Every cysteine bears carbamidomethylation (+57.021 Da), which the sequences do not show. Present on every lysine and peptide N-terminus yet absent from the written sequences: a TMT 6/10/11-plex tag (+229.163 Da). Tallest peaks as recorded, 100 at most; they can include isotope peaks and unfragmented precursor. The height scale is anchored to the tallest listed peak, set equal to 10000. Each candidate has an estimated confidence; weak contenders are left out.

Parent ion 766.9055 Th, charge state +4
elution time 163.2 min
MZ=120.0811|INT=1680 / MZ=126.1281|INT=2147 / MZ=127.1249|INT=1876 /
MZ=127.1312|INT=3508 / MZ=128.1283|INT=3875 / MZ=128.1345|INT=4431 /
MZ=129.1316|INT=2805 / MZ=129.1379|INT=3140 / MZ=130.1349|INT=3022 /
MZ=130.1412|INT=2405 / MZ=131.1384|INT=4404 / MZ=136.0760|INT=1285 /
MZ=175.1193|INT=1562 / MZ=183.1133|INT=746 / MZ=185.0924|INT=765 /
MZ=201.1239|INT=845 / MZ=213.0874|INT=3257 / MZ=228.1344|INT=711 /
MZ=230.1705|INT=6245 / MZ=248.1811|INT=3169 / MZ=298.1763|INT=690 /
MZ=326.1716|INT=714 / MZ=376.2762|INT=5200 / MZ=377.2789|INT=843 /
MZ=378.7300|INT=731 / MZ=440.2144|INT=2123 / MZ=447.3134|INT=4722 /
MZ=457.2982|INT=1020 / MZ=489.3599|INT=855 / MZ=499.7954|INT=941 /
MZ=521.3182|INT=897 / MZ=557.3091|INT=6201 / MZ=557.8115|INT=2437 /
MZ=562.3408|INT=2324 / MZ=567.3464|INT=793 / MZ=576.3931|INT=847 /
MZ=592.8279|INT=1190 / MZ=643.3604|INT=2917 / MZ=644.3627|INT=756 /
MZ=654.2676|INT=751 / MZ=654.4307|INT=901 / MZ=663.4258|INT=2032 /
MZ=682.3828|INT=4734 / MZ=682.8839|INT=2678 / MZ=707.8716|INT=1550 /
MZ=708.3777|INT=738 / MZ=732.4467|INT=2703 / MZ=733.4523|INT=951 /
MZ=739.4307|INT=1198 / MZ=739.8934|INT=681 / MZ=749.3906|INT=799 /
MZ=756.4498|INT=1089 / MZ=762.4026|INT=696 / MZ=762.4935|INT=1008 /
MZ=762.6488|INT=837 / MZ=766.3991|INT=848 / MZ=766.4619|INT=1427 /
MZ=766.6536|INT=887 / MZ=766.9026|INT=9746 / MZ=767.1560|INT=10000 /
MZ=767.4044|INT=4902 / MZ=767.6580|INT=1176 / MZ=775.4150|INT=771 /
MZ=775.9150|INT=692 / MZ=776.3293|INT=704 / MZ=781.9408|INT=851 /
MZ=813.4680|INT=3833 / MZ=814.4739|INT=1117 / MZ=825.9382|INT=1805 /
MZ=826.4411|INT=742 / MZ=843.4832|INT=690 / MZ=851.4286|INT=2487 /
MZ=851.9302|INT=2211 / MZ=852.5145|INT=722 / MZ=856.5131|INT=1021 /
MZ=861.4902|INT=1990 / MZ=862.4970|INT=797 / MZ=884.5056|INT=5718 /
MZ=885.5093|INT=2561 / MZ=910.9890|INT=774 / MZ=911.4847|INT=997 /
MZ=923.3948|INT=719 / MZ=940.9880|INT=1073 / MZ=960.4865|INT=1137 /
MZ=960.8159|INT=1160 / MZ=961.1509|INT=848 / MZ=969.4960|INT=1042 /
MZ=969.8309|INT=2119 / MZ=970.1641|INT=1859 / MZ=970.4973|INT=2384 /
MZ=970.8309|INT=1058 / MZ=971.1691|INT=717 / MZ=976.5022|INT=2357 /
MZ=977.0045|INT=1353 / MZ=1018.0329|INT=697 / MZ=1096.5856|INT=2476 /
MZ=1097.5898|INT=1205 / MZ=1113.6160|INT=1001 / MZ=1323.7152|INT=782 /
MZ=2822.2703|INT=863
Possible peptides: {"LQRELEDATETADAMNREVSSLK": 0.99}
Mods: only the fixed ones; Molecular formula: C122[13C]8H220N34[15N]2O46S; Observed mass: 3063.593 Da; Stretches of unproven order: L1-E4, L5-E6, T9-E10, A14-E18
Assigned peaks:
126.1281: reporter
127.1249: reporter
127.1312: reporter
128.1283: reporter
128.1345: reporter
129.1316: reporter
129.1379: reporter
130.1349: reporter
130.1412: reporter
131.1384: reporter
183.1133: internal-SL-H2O
201.1239: internal-SL
230.1705: whole tag
376.2762: y1
377.2789: y1 isotope
378.7300: b4++
489.3599: y2
499.7954: b6++
557.3091: b7++
557.8115: b7++ isotope
576.3931: y3
592.8279: b8++
663.4258: y4
682.3828: y10++
682.8839: y10++ isotope
707.8716: b10++
708.3777: b10++ isotope
739.4307: b4-NH3
739.8934: y11++
749.3906: b11-H2O++
756.4498: b4
762.4026: parent-H2O++++
762.4935: y5
762.6488: parent-NH3++++
766.9026: parent++++
767.1560: parent++++ isotope
767.4044: parent++++ 2nd isotope
767.6580: parent++++ 3rd isotope
775.4150: y12++
775.9150: y12++ isotope
825.9382: y13++
826.4411: y13++ isotope
851.4286: b13++
851.9302: b13++ isotope
852.5145: b5-NH3
940.9880: y15++
976.5022: y16++
977.0045: y16++ isotope
1096.5856: b7-NH3
1097.5898: b7-NH3 isotope
1113.6160: b7

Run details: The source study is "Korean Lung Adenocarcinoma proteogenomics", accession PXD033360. Species of origin: Homo sapiens. Proteins were subjected to digestion with trypsin. Instrument: Q Exactive, HCD.